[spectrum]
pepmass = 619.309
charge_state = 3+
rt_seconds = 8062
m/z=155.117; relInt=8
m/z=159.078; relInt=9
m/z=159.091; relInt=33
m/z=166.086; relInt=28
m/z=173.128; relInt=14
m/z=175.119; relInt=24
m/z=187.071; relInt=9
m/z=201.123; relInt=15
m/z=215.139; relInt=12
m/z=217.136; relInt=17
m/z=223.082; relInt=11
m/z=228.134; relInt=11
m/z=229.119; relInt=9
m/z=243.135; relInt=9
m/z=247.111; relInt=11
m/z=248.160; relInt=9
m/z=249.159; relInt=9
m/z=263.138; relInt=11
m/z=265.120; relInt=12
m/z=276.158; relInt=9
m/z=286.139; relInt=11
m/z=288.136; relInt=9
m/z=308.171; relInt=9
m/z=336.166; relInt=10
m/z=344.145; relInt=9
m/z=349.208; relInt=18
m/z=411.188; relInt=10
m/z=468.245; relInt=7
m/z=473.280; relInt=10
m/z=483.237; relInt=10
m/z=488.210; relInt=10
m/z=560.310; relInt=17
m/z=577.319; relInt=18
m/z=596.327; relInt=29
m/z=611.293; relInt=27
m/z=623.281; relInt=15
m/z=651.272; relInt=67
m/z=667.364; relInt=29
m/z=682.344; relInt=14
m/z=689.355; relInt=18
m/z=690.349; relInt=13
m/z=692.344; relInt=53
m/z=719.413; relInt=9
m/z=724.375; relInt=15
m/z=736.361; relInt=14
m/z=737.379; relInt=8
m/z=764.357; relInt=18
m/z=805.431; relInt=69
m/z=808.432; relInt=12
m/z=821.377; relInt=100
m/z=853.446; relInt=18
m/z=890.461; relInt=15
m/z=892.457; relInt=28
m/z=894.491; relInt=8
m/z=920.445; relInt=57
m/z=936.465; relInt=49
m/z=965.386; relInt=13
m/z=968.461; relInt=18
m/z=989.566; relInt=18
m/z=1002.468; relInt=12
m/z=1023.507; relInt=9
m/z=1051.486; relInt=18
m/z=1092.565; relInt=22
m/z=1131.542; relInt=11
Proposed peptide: RDESYIGVMIDDLTTK - 99%
Modified residues: none; Matched intensity: 51%; Bond coverage: 10 of 15; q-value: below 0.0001; Protein: tRNA uridine 5-carboxymethylaminomethyl modification enzyme MnmG (mnmG, O66962); Precursor neutral mass: 1854.905 Da
Assignments:
m/z 201.123: internal ID-CO
m/z 215.139: internal LT
m/z 229.119: internal ID
m/z 248.160: y2
m/z 288.136: internal GVM
m/z 344.145: internal IDD
m/z 349.208: y3
m/z 411.188: b7 2+
m/z 488.210: b4
m/z 577.319: y5
m/z 623.281: a5
m/z 651.272: b5
m/z 692.344: y6
m/z 736.361: a6
m/z 764.357: b6
m/z 805.431: y7
m/z 821.377: b7
m/z 892.457: a8
m/z 920.445: b8
m/z 936.465: y8
m/z 1051.486: b9
m/z 1092.565: y10
Probable second peptide in the scan: MHDGFTFEVLDVYTGK [z=3] - y4 468.245, y6 682.344, y8 894.491, b8 965.386

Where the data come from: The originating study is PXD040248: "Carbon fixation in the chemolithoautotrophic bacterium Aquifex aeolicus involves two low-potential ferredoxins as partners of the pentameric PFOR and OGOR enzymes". The sample under study is from Aquifex aeolicus. Proteins were cut into peptides with trypsin. Instrument and fragmentation method: Q Exactive, HCD.